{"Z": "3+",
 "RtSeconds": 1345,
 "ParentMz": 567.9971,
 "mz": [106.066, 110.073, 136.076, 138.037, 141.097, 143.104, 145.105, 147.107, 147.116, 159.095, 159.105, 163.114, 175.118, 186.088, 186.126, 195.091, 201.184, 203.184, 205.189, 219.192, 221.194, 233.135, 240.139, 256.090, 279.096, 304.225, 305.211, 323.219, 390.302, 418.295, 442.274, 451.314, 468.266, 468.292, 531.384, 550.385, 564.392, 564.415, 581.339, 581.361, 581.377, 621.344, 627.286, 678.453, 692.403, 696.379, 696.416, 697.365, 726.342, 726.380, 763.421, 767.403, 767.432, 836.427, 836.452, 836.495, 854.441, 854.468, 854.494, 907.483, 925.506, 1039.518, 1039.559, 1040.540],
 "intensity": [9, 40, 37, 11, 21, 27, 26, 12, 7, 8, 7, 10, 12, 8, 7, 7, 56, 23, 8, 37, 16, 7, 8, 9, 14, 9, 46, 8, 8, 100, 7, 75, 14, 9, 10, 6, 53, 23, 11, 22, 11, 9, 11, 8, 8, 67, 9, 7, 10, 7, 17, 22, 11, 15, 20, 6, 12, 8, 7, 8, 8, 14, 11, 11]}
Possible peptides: {"[+304.2054]-LYDASANVLK[+304.2054]": "firm, 99%"}
Mass error: -13.4 ppm | Matched intensity: 42% | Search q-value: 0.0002 | Neutral mass: 1700.969 Da | Stretches of unproven order: none
Ion assignments: 418.295 b1, 451.314 y1, 696.379 b3, 564.392 y2, 305.211 intact tag, 136.076 imm(Y), 581.361 b2, 836.452 b5-H2O, 1039.518 b7, 767.432 b4, 468.292 y6++, 390.302 a1, 907.483 b6-H2O, 854.468 b5, 925.506 b6

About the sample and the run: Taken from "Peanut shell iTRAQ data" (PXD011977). The sample under study is from Arachis hypogaea. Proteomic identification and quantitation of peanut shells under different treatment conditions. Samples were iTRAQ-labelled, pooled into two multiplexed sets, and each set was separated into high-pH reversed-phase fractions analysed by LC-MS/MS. Experimental condition: run type: fraction series; material: shell; extract: high-pH reversed-phase peptide fraction; itraq channels: mixed treatment conditions. Digest: trypsin. Acquisition was done on TripleTOF 5600.